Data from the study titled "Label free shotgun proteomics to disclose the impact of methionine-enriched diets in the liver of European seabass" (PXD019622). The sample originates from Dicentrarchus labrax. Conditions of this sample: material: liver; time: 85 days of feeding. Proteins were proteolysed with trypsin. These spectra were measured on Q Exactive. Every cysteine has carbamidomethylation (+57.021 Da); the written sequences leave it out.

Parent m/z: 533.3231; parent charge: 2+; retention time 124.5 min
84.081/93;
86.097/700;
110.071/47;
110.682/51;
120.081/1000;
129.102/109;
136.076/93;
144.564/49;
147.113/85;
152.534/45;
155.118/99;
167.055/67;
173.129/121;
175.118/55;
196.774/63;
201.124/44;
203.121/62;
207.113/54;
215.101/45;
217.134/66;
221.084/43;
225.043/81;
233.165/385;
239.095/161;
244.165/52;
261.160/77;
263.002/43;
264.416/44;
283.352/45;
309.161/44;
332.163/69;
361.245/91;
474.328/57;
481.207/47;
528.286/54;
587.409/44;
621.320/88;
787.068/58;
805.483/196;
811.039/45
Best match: FLSMLLTLK (very high, 98%)
Elemental formula: C51H88N10O12S; Monoisotopic mass: 1064.6304 Da; Precursor error: +1.2 ppm; Explained intensity: 66%; Bond coverage: 5 of 8; Measured neutral mass: 1064.632 Da; Order not fixed by the main ion series: F1-L2, S3-M4, T7-L8
Assigned peaks:
84.081/93 imm. K-NH3;
86.097/700 imm. L/I;
110.071/47 unknown;
110.682/51 unknown;
120.081/1000 imm. F;
129.102/109 y1-H2O;
136.076/93 unknown;
144.564/49 unknown;
147.113/85 y1;
152.534/45 unknown;
155.118/99 unknown;
167.055/67 unknown;
173.129/121 internal LS-CO;
175.118/55 unknown;
196.774/63 unknown;
201.124/44 internal LS;
203.121/62 unknown;
207.113/54 unknown;
215.101/45 unknown;
217.134/66 unknown;
221.084/43 unknown;
225.043/81 unknown;
233.165/385 a2;
239.095/161 unknown;
244.165/52 unknown;
261.160/77 b2;
263.002/43 unknown;
264.416/44 unknown;
283.352/45 unknown;
309.161/44 unknown;
332.163/69 internal LSM;
361.245/91 y3;
474.328/57 y4;
481.207/47 unknown;
528.286/54 unknown;
587.409/44 y5;
621.320/88 unknown;
787.068/58 unknown;
805.483/196 y7;
811.039/45 unknown